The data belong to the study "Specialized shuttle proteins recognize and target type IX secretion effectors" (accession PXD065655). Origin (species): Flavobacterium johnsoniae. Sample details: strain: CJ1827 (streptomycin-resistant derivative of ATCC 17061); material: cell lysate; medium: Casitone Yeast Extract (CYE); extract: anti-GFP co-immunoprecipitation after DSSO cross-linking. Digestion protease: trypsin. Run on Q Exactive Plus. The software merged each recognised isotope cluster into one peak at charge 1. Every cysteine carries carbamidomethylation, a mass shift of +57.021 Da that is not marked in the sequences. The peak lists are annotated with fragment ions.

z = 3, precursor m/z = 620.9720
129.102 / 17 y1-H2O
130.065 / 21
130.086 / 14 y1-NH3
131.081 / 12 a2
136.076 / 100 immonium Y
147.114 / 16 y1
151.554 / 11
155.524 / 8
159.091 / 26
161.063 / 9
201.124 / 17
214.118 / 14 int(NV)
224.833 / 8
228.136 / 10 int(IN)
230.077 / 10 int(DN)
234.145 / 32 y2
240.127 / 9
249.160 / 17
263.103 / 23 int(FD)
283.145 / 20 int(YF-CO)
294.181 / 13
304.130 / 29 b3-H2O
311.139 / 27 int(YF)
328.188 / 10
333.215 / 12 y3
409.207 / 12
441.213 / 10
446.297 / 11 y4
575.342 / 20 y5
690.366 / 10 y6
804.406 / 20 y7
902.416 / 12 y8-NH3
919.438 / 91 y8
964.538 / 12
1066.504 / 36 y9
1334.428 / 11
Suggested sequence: GTYFINVFDNDELVSK, probability 99%
Modifications: none | Elemental formula: C85H125N19O28 | Monoisotopic mass: 1859.8941 Da | Matched intensity: 74% | Bond coverage: 9 of 15 | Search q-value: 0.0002 | Neutral mass: 1859.894 Da